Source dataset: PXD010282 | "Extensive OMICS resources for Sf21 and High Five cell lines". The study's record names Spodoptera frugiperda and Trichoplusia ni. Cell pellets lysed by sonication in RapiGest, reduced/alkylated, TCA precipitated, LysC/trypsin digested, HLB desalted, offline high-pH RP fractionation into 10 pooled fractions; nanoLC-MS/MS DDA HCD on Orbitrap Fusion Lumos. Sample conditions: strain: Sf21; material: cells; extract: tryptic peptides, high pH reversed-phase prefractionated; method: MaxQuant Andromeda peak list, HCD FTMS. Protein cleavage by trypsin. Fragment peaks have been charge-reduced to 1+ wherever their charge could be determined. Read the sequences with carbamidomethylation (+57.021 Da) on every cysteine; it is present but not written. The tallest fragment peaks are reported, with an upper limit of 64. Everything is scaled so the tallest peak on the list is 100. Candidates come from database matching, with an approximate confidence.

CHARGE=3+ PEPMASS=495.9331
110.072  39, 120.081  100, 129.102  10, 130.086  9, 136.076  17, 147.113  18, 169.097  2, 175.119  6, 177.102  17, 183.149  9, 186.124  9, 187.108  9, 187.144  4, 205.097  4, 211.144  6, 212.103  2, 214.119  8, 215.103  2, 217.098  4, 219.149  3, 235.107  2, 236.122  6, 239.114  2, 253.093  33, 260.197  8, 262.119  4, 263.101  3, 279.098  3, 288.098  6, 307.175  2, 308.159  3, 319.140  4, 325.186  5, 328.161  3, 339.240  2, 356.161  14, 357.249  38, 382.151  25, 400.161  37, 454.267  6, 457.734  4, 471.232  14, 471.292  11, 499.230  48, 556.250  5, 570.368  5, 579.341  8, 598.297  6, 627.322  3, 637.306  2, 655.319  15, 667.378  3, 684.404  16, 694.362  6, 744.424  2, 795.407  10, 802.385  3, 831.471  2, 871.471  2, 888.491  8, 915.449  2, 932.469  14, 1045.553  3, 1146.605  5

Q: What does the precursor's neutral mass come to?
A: Subtract 1.00728 from the m/z and multiply the result by 3: 1484.777 Da.

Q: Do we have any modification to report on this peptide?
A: Negative.

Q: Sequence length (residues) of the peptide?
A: 13 residues long.

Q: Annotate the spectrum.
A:
| m/z | ion |
|---|---|
| 147.113 | y1 +K |
| 260.197 | y2 +L |
| 357.249 | y3 +P |
| 471.292 | y4 +N |
| 684.404 | y6 +NV |
| 831.471 | y7 +F |
| 888.491 | y8 +G |
| 253.093 | b2 +HD |
| 400.161 | b3 +F |
| 499.230 | b4 +V |
| 598.297 | b5 +V |
| 655.319 | b6 +G |
| 328.161 | b6++ |
| 802.385 | b7 +F |
| 129.102 | y1-H2O |
| 130.086 | y1-NH3 |
| 339.240 | y3-H2O |
| 454.267 | y4-NH3 |
| 667.378 | y6-NH3 |
| 871.471 | y8-NH3 |
| 382.151 | b3-H2O |
| 637.306 | b6-H2O |
| 471.232 | a4 |
| 627.322 | a6 |
| 177.102 | internal-GF-CO |
| 183.149 | internal-PL-CO |
| 186.124 | internal-NV-CO |
| 205.097 | internal-GF |
| 211.144 | internal-PL |
| 212.103 | internal-NP |
| 214.119 | internal-NV |
| 235.107 | internal-DF-CO |
| 262.119 | internal-FN |
| 263.101 | internal-DF |
| 319.140 | internal-GFN |
| 325.186 | internal-NPL |
| 110.072 | H immonium |
| 120.081 | F immonium |

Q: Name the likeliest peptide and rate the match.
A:
#1 HDFVVGFNVNPLK, confident

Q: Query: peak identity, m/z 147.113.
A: Identity of m/z 147.113: y1 - the last residue (K), charge 1+.